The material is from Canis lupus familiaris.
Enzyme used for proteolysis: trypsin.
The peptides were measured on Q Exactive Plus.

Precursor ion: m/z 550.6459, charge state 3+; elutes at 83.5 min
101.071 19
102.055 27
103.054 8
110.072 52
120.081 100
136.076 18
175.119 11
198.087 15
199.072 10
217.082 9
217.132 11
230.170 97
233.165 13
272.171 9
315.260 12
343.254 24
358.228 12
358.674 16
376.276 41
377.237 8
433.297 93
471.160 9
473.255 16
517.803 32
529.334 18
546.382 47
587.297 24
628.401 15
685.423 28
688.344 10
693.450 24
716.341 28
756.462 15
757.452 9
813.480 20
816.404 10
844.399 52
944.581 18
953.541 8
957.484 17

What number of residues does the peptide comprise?
10 residues in total.

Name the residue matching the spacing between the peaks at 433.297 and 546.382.
Observed 113.085, residue mass 113.084, matched to leucine or isoleucine (L/I).

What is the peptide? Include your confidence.
1. (tmt)-QDNEQLFLGK(tmt): 99%

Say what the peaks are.
101.071 is immonium Q, 102.055 is immonium E, 120.081 is immonium F, 230.170 is whole tag, 358.228 is b1, 376.276 is y1, 433.297 is y2, 473.255 is b2, 546.382 is y3, 587.297 is b3, 688.344 is a4, 693.450 is y4, 716.341 is b4, 816.404 is a5, 844.399 is b5, 957.484 is b6

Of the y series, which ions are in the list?
y1, y2, y3 and y4.